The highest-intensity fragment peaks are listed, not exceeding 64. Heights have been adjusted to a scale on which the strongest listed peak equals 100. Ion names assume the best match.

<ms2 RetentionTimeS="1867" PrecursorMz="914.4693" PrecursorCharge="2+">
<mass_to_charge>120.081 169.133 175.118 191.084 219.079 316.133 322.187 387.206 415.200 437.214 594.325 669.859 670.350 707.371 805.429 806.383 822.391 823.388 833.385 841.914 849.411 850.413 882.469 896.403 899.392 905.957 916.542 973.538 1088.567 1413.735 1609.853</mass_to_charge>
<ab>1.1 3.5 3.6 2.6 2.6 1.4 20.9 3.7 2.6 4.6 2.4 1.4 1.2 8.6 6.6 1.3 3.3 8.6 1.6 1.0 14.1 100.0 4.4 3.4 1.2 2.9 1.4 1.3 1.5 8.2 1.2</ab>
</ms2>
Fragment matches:
- 973.538: y9
- 1088.567: y10
- 1413.735: y13
- 707.371: y13(2+)
- 1609.853: y15
- 805.429: y15(2+)
- 219.079: b2
- 316.133: b3
- 415.200: b4
- 191.084: a2
- 387.206: a4
- 882.469: precursor-CH4SO(2+)
- 905.957: precursor-NH3(2+)
Plausible peptides:
- M[Oxidation]APVPLDDSNRPASLTK (very likely, 90%)
Modified residues: oxidation on M1 | Molecular formula: C77H130N22O27S | Theoretical neutral mass: 1826.9196 Da | Mass error: +2.4 ppm | Backbone bonds with an ion: 5 of 16 | From protein: Bcl-2-associated transcription factor 1 (BCLAF1, Q9NYF8) | Protein positions: 551-567 | Order not fixed by the main ion series: M1-A2, P5-D7, S9-K17

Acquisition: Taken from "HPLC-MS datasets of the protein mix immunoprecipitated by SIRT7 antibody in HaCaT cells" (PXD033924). Origin (species): Homo sapiens. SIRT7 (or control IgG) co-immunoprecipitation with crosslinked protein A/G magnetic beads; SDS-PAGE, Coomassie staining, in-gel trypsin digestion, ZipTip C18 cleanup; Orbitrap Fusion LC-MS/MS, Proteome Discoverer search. Recorded for this sample: strain: HaCaT; material: keratinocyte cell lysate; medium: DMEM with 10% fetal bovine serum. enzyme=trypsin. Fragmentation by HCD; spectra measured on Orbitrap Fusion.